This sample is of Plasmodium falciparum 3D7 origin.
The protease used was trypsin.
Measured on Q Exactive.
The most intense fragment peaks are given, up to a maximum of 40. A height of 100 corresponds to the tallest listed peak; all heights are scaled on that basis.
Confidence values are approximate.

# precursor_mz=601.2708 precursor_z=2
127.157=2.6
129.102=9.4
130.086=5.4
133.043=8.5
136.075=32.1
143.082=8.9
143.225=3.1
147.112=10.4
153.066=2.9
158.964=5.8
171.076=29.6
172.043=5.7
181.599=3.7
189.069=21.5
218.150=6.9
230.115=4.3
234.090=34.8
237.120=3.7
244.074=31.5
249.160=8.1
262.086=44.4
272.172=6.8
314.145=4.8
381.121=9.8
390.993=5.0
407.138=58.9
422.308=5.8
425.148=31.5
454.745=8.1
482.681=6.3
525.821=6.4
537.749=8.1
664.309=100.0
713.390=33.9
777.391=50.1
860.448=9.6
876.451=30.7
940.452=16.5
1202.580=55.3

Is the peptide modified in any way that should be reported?
Yes. Modification list: carbamidomethylation on C1 and oxidation on M6.

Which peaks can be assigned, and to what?
147.112 y(1) | 218.150 y(2) | 664.309 y(6) | 777.391 y(7) | 940.452 y(8) | 262.086 b(2) | 425.148 b(3) | 129.102 y(1)-18 | 130.086 y(1)-17 | 713.390 y(7)-64 | 876.451 y(8)-64 | 244.074 b(2)-18 | 407.138 b(3)-18 | 133.043 a(1) | 234.090 a(2) | 314.145 int(QNA) | 136.075 Imm-Y

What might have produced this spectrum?
C[Carbamidomethyl]TYIGM[Oxidation]QNAK
Assignment confidence: almost certain, 99%
Alternatives: -